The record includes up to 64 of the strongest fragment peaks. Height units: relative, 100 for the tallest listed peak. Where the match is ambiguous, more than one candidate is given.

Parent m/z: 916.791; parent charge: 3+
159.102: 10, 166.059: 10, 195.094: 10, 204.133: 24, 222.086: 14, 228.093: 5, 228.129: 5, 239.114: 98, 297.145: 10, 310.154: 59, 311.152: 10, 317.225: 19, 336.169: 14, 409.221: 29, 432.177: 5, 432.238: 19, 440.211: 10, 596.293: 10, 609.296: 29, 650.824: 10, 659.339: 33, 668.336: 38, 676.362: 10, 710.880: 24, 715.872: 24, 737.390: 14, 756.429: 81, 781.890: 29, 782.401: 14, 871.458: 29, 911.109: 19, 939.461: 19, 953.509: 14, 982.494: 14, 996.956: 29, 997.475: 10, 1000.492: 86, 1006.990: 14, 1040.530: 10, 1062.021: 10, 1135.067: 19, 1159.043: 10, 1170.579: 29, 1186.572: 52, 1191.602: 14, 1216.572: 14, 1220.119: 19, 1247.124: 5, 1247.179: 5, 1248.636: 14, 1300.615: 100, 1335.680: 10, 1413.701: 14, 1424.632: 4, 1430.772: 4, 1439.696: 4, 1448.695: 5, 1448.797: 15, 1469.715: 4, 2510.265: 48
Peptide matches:
1. THAVAEKPQASAGSINWEDPNLDIGK | very strong, 99%
Modifications: none | Chemical formula: C119H186N34O41 | Bonds covered: 17 of 25 | Measured neutral mass: 2747.351 Da | Residues whose order the peaks leave open: T1-H2, P8-A12, P20-L22, G25-K26
Peak identities: 204.133 y2 +GK; 432.238 y4 +DI; 756.429 y7 +PNL; 871.458 y8 +D; 1000.492 y9 +E; 1186.572 y10 +W; 1300.615 y11 +N; 650.824 y11(2+); 1413.701 y12 +I; 1135.067 y21(2+); 1170.579 y22(2+) +A; 1220.119 y23(2+) +V; 2510.265 y24 +A; 239.114 b2 +TH; 310.154 b3 +A; 409.221 b4 +V; 609.296 b6 +AE; 737.390 b7 +K; 1191.602 b12; 1248.636 b13 +G; 1335.680 b14 +S; 668.336 b14(2+); 781.890 b16(2+) +IN; 939.461 b18(2+) +WE; 996.956 b19(2+) +D; 1159.043 b22(2+) +PNL; 1216.572 b23(2+) +D; 982.494 y9-H2O; 997.475 y19-H2O(2+); 1062.021 y20-NH3(2+); 1247.124 y24-NH3(2+); 659.339 b14-H2O(2+); 715.872 b15-H2O(2+); 911.109 prec-NH3(3+); 440.211 int DPNL

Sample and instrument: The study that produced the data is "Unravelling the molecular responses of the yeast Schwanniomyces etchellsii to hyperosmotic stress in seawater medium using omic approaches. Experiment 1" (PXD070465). Peptides were produced with trypsin as the protease. Instrument of acquisition: TripleTOF 6600+.